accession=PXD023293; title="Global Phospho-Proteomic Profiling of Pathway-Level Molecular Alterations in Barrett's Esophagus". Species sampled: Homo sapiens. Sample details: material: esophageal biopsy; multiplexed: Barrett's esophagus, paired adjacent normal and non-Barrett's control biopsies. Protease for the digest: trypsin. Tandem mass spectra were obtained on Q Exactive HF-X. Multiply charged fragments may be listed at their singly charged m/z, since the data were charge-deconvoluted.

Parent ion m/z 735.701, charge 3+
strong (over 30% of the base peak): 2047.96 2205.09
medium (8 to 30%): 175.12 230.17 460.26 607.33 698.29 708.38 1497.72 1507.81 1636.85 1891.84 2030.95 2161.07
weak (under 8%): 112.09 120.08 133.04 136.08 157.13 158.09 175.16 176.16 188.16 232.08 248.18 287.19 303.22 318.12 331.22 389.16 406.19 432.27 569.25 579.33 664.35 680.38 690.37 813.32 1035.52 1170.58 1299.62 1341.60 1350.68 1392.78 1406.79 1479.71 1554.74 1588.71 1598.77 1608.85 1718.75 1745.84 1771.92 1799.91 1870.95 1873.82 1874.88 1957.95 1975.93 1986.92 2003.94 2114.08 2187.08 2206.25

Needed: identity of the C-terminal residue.
R = arginine.

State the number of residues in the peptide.
It contains 14 residues.

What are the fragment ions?
175.12 = y1 +R, 406.19 = y3 +AC[+57.0215], 569.25 = y4 +Y, 698.29 = y5 +E, 813.32 = y6 +D, 1170.58 = y7 +K[+229.1629], 1299.62 = y8 +E, 1497.72 = y10 +PT, 1598.77 = y11 +T, 1745.84 = y12 +F, 1874.88 = y13 +E, 331.22 = b1 +[+229.1629]-T, 460.26 = b2 +E, 607.33 = b3 +F, 708.38 = b4 +T, 1035.52 = b7 +PTE, 1392.78 = b8 +K[+229.1629], 1507.81 = b9 +D, 1636.85 = b10 +E, 1799.91 = b11 +Y, 1870.95 = b12 +A, 158.09 = y1-NH3, 318.12 = y2-NH3, 389.16 = y3-NH3, 1479.71 = y10-H2O, 690.37 = b4-H2O, 303.22 = a1, 432.27 = a2, 579.33 = a3, 680.38 = a4, 1608.85 = a10, 1771.92 = a11, 2205.09 = p, 232.08 = internal AC[+57.0215], 112.09 = immonium R-NH3, 120.08 = immonium F, 133.04 = immonium C(cam), 136.08 = immonium Y, 230.17 = whole tag

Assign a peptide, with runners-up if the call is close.
[+229.1629]-TEFTPTEK[+229.1629]DEYAC[+57.0215]R
Est. probability: 99%

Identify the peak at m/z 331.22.
The peak at m/z 331.22 belongs to b1, i.e. the first residue (T), charge 1+.

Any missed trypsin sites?
The count is 1, after K8.

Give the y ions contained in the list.
y1, y3, y4, y5, y6, y7, y8, y10, y11, y12 and y13.

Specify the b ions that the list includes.
b1, b2, b3, b4, b7, b8, b9, b10, b11 and b12.